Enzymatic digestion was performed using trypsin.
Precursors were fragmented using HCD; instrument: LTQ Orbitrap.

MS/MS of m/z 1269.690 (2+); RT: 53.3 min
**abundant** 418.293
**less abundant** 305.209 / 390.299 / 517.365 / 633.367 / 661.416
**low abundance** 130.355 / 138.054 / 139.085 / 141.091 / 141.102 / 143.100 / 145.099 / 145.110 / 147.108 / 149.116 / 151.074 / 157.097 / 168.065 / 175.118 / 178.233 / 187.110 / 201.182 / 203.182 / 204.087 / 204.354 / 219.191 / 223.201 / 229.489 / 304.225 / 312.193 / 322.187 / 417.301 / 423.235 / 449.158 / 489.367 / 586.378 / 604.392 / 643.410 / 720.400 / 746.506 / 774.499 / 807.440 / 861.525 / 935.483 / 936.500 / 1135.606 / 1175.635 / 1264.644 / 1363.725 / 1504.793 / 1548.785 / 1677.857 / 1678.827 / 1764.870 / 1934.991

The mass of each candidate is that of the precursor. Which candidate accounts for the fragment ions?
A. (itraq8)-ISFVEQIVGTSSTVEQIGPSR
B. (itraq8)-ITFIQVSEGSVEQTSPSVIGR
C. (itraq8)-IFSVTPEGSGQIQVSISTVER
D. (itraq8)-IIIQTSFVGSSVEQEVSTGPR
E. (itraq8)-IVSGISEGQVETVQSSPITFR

E, that is, (itraq8)-IVSGISEGQVETVQSSPITFR.

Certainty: 0.99
Peak labels: 175.12 (y1), 305.21 (intact tag), 312.19 (int(PIT)), 322.19 (y2), 390.30 (a1), 418.29 (b1), 423.24 (y3), 489.37 (a2), 517.37 (b2), 586.38 (b3-18), 604.39 (b3), 633.37 (y5), 643.41 (b4-18), 661.42 (b4), 720.40 (y6), 746.51 (a5), 774.50 (b5), 807.44 (y7), 861.53 (b6), 935.48 (y8), 1135.61 (y10), 1175.64 (b9), 1264.64 (y11), 1363.73 (y12), 1504.79 (b12), 1548.79 (y14), 1677.86 (y15), 1764.87 (y16), 1934.99 (y18)